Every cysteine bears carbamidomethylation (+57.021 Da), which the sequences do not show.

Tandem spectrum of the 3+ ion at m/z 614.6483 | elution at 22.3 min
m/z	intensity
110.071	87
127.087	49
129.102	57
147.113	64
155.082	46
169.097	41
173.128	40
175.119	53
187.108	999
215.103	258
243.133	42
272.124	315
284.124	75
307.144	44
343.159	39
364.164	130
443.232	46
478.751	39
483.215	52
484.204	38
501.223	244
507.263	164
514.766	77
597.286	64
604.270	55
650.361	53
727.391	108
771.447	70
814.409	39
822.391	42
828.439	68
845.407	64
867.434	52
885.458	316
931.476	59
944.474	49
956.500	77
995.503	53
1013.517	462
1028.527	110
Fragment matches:
175.119 → y1
771.447 → y7
931.476 → y8
1028.527 → y9
514.766 → y9++
604.270 → b5
814.409 → b7
110.071 → imm H
ID: TTHYTPLPCGSNPLKR
Posterior probability: 90%
Modifications: only the fixed ones; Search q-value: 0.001; Protein: H/ACA ribonucleoprotein complex subunit DKC1 (DKC1, A7YWH5); Residues: 66-81; Taxon: Bos taurus; Precursor neutral mass: 1840.923 Da
Likely interfering peptide: DVGAGTLLHGCK [z=2] - y1 147.113, b2 215.103, b3 272.124, y2 307.144, b4 343.159, y3 364.164, y4 501.223, y6 727.391, y7 828.439, y8 885.458, y9 956.500, y10 1013.517

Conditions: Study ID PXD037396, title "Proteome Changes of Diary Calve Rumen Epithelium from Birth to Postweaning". The sample under study is from Bos taurus. Sample conditions: strain: Holstein; material: rumen epithelium. Cleavage enzyme: trypsin. Fragment spectra were generated by HCD and measured on Q Exactive HF.